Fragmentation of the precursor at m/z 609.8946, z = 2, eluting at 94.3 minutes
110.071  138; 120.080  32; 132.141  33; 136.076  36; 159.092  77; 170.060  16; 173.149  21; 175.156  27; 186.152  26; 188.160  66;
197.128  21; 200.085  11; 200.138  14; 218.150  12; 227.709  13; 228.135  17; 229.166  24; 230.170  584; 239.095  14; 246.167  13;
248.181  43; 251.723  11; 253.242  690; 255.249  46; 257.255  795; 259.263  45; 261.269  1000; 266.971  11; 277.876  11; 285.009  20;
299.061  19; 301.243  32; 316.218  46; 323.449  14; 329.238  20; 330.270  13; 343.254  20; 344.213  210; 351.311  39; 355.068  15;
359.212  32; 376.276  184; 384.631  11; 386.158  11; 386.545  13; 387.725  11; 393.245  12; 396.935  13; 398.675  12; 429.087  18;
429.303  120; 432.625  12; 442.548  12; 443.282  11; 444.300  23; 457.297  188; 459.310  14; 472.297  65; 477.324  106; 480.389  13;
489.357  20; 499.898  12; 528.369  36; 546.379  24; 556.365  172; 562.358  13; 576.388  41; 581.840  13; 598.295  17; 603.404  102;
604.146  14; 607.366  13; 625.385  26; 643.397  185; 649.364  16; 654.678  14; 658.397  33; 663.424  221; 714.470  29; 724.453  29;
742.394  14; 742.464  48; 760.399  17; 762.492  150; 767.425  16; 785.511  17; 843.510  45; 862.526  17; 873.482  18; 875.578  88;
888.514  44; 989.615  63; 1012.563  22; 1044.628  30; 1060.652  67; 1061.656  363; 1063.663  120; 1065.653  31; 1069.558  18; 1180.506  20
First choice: [+229.1629]-NLVSVTK[+229.1629]
Posterior probability: 0.99
Formula: C49[13C]8H101N11[15N]2O15
Error: -0.2 ppm
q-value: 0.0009
Order not fixed by the main ion series: none
Interpreted peaks: 230.170 cleaved tag; 316.218 a(1); 344.213 b(1); 376.276 y(1); 429.303 a(2); 457.297 b(2); 459.310 y(2)-18; 477.324 y(2); 528.369 a(3); 556.365 b(3); 576.388 y(3); 625.385 b(4)-18; 643.397 b(4); 663.424 y(4); 714.470 a(5); 724.453 b(5)-18; 742.464 b(5); 762.492 y(5); 843.510 b(6); 875.578 y(6)

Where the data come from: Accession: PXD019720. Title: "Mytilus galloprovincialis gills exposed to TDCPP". The sample was prepared from Mytilus galloprovincialis. Recorded for this sample: run type: fraction series; material: gills; mixed conditions: control, solvent control (acetone) and TDCPP 10 µg/L at 7 and 28 days; extract: high pH reversed-phase peptide fraction; fraction: fraction 7. Cleavage enzyme: trypsin. Measurements were performed with LTQ Orbitrap Elite as the instrument.